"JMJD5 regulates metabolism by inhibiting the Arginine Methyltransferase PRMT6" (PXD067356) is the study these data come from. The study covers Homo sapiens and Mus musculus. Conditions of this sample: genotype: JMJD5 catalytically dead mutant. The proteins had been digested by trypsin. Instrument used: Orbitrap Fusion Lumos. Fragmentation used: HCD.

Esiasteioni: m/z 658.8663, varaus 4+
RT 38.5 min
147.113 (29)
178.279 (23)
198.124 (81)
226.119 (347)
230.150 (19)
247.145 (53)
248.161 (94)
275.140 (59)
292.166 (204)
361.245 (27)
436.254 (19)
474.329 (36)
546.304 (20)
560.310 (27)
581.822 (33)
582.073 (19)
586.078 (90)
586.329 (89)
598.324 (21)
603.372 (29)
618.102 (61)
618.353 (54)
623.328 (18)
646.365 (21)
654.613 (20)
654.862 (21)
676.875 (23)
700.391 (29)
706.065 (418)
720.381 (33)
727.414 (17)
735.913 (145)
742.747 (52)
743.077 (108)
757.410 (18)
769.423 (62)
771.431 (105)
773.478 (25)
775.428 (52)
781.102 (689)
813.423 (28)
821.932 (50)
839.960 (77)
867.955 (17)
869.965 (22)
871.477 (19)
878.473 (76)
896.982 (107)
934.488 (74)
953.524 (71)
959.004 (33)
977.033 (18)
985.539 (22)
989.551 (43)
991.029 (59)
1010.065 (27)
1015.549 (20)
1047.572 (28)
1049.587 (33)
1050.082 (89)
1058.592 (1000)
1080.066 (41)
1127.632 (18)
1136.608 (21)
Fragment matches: [(147.113, "y1 +K"), (248.161, "y2 +T"), (361.245, "y3 +I"), (474.329, "y4 +L"), (603.372, "y5 +E"), (773.478, "y7 +GI"), (989.551, "y9 +SE"), (735.913, "y13++"), (771.431, "y14++ +A"), (839.960, "y15++ +H"), (560.310, "y15+++"), (896.982, "y16++ +N"), (598.324, "y16+++"), (953.524, "y17++ +I"), (1010.065, "y18++ +L"), (1058.592, "y19++ +P"), (706.065, "y19+++"), (781.102, "y21+++ +PQ"), (586.078, "y21++++"), (618.102, "y22++++ +K"), (292.166, "b2 +YK"), (727.414, "b6"), (546.304, "b9++ +INH"), (581.822, "b10++ +A"), (959.004, "b17++"), (1015.549, "b18++ +I"), (1080.066, "b19++ +E"), (720.381, "b19+++"), (1136.608, "b20++ +L"), (230.150, "y2-H2O"), (1049.587, "y19-H2O++"), (1050.082, "y19-NH3++"), (275.140, "b2-NH3"), (654.613, "precursor-NH3++++"), (198.124, "int PQ-CO"), (226.119, "int PQ"), (436.254, "int PQPL"), (646.365, "int PLINHA"), (586.329, "y21++++ M+1"), (618.353, "y22++++ M+1"), (654.862, "precursor-NH3++++ M+1")]
Candidate: YKPQPLINHAPRLDSEGIELITK
Confidence: confident
Theoretical neutral mass: 2631.4384 Da
Mass error: -0.9 ppm
Intensity explained: 83%
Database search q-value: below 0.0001